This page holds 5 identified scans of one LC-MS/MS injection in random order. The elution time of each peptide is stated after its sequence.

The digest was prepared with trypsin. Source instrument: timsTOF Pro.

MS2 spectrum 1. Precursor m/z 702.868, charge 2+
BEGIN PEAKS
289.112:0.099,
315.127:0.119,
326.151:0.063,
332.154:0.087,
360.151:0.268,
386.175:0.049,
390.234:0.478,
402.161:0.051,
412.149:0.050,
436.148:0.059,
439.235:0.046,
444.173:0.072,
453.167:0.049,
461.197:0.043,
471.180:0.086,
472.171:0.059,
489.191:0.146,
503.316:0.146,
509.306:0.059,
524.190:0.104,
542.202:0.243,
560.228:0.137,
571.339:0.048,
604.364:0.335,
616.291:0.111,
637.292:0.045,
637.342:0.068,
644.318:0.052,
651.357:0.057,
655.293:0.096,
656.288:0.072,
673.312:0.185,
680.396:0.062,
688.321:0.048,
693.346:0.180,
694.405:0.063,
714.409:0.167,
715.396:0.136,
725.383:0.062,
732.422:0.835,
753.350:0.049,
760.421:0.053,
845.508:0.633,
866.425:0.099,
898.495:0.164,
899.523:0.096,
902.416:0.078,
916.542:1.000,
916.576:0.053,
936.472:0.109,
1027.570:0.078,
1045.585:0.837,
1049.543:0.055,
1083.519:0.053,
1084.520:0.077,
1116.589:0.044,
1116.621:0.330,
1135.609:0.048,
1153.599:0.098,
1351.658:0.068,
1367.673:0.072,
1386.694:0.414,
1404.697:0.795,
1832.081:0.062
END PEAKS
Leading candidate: SSNAEAIQTISVGK [very high]
Ion assignments: b3 at 289.112; int. NAE at 315.127; a4 at 332.154; b4 at 360.151; y4 at 390.234; int. SNAE at 402.161; a5 at 461.197; b5-18 at 471.180; b5 at 489.191; y5 at 503.316; b6 at 560.228; y6 at 604.364; b7-17 at 656.288; b7 at 673.312; y7-18 at 714.409; y7-17 at 715.396; y7 at 732.422; y8 at 845.508; y9-17 at 899.523; b9 at 902.416; y9 at 916.542; y10-18 at 1027.570; y10 at 1045.585; b11-18 at 1084.520; y11 at 1116.621
Retention time: 36.9 min

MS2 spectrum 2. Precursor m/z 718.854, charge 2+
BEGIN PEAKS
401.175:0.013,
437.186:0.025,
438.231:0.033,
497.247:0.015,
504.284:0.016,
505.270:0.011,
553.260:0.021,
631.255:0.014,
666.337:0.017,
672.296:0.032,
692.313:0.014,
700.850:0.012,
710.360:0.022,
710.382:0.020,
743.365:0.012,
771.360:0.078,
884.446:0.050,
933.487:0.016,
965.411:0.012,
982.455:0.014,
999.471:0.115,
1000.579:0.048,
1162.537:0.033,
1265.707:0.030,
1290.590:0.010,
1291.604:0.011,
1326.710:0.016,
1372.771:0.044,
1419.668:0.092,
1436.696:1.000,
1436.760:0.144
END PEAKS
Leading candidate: RDEPSSVIDYQK [very high]
Ion assignments: b3 at 401.175; y3 at 438.231; y4 at 553.260; y5 at 666.337; b6 at 672.296; a7 at 743.365; b7 at 771.360; b8 at 884.446; b9-17 at 982.455; b9 at 999.471; b10 at 1162.537; b11 at 1290.590; b11+i at 1291.604; p at 1436.696
Retention time: 23.6 min

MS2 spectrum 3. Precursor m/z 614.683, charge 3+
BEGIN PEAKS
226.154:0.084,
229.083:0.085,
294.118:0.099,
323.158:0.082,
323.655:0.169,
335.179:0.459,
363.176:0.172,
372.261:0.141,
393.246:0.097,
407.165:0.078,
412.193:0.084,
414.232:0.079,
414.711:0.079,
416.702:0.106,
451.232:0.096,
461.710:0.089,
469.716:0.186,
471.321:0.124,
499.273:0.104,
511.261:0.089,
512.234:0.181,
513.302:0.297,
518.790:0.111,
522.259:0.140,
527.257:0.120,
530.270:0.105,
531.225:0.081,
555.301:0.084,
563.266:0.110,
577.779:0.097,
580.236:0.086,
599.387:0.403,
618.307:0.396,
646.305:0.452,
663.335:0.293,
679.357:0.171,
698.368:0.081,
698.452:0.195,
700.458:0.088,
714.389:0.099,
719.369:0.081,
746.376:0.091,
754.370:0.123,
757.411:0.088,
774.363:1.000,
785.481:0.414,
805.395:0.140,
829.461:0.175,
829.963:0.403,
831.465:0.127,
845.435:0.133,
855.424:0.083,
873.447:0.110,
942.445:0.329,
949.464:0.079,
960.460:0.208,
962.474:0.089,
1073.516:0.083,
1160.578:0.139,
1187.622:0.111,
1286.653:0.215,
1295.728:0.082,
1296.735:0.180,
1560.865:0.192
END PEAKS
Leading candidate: AIPGAHPWQVSVQVKPK [very high]
Ion assignments: y2-18 at 226.154; y3 at 372.261; y7^2 at 393.246; y4 at 471.321; y5 at 599.387; y6 at 698.452; y7 at 785.481; y15^2 at 829.461; y11 at 1295.728; y14 at 1560.865
Retention time: 43.9 min

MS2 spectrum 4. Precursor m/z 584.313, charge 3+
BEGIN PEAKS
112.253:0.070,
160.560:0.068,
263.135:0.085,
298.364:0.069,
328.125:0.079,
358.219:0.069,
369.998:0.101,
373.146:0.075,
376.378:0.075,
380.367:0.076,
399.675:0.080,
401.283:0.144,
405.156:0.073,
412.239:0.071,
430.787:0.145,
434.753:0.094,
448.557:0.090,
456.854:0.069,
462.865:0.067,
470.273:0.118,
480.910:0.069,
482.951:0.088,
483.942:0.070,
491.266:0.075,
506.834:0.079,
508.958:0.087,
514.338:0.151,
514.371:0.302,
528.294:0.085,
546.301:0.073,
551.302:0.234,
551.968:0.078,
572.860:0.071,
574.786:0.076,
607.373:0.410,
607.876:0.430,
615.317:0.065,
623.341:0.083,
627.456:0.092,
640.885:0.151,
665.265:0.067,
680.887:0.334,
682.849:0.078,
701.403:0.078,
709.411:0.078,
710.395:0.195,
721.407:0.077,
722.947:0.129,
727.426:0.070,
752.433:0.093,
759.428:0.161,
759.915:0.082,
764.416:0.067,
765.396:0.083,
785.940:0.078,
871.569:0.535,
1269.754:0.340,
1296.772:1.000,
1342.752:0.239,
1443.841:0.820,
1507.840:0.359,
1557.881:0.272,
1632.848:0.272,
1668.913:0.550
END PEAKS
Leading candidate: ENFM[+15.9949]ADRPFLLLIR [very high]
Ion assignments: b3-18 at 373.146; y3 at 401.283; y8^2 at 514.338; y4 at 514.371; y10^2 at 607.373; y10^2+i at 607.876; y5 at 627.456; y11^2 at 680.887; y7 at 871.569; y11-64 at 1296.772; y11-18 at 1342.752; y12-64 at 1443.841; y12 at 1507.840; y13-64 at 1557.881
Retention time: 78.4 min

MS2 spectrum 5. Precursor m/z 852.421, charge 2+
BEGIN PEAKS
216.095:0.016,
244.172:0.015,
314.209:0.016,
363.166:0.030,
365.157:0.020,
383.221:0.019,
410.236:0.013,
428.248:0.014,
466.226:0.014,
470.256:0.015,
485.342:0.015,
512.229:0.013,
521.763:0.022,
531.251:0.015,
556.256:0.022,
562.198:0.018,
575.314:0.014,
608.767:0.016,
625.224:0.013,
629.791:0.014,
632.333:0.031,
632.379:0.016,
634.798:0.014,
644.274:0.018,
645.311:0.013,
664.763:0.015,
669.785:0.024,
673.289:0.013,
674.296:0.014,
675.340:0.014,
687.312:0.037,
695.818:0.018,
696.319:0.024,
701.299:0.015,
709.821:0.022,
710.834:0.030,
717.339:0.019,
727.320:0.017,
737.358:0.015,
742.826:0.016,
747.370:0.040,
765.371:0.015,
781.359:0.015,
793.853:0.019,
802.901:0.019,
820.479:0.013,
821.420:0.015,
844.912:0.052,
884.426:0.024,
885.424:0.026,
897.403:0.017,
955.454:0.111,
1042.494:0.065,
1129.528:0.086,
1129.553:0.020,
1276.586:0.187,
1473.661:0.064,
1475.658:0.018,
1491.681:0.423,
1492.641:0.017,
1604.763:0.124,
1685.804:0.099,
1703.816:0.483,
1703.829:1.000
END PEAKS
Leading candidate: VITNFSSAHDNSGNLK [very high]
Ion assignments: b3 at 314.209; int. TNF at 363.166; b4-18 at 410.236; b4 at 428.248; y11-18^2 at 556.256; b5 at 575.314; y12-18^2 at 629.791; y6 at 632.333; y13-17^2 at 687.312; y13^2 at 695.818; y13^2+i at 696.319; y7 at 747.370; y15^2 at 802.901; y8 at 884.426; y8+i at 885.424; y9 at 955.454; y10 at 1042.494; y11 at 1129.528; y12 at 1276.586; y14-18 at 1473.661; y14 at 1491.681; y15 at 1604.763; p at 1703.829
Retention time: 26.1 min